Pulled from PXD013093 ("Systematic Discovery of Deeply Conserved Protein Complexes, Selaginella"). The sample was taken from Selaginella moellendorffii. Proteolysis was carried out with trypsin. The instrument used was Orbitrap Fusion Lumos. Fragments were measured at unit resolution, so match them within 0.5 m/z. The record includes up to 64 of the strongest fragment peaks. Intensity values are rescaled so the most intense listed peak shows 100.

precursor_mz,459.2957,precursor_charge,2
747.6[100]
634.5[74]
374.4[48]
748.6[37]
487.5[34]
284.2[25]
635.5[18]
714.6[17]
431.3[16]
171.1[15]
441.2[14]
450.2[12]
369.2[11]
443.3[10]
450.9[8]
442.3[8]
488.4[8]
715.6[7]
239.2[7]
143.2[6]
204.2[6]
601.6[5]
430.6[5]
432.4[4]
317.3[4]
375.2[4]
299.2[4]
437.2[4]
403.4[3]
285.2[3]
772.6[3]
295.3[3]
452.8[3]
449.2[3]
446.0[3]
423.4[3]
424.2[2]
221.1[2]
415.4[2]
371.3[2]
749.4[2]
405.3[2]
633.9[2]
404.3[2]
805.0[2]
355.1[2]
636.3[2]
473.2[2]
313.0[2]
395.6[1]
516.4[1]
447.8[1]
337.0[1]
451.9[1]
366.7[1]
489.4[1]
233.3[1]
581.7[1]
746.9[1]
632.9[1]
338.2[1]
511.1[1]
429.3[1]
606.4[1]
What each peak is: 204.2 [y_2 +GK], 317.3 [y_3 +I], 487.5 [y_5 +GL], 634.5 [y_6 +F], 747.6 [y_7 +L], 374.4 [y_7++], 171.1 [b_2 +GI], 284.2 [b_3 +L], 431.3 [b_4 +F], 488.4 [b_5 +G], 601.6 [b_6 +L], 714.6 [b_7 +I], 143.2 [a_2], 403.4 [a_4], 450.2 [precursor-H2O++], 432.4 [b_4 13C], 489.4 [b_5 13C], 635.5 [y_6 13C], 715.6 [b_7 13C], 748.6 [y_7 13C]
Assignment: GILFGLIGK (high, 99%)
PTMs: none; Monoisotopic mass: 916.5746 Da; Measured neutral mass: 916.577 Da